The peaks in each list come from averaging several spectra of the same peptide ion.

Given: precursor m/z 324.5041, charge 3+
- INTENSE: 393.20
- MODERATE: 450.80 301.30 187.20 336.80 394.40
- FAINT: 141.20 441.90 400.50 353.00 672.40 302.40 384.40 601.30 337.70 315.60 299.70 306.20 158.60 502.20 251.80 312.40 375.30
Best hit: ADIAVHSMK
Conf.: 0.99
Calculated monoisotopic mass: 970.4906 Da
Matched intensity: 83%
From protein: Porphobilinogen deaminase (hemC, P06983)
Residues: 75-83
Organism: Escherichia coli
Peaks accounted for: y7^2 (393.20); y8^2 (450.80); y5^2 (301.30); b2 (187.20); y6^2 (336.80); y8-18^2 (441.90); y6 (672.40); y7-18^2 (384.40); y5 (601.30); y4 (502.20)

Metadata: The sample was sourced from Escherichia coli. Ions fragmented via CID. Fragment m/z values are accurate only to about 0.5.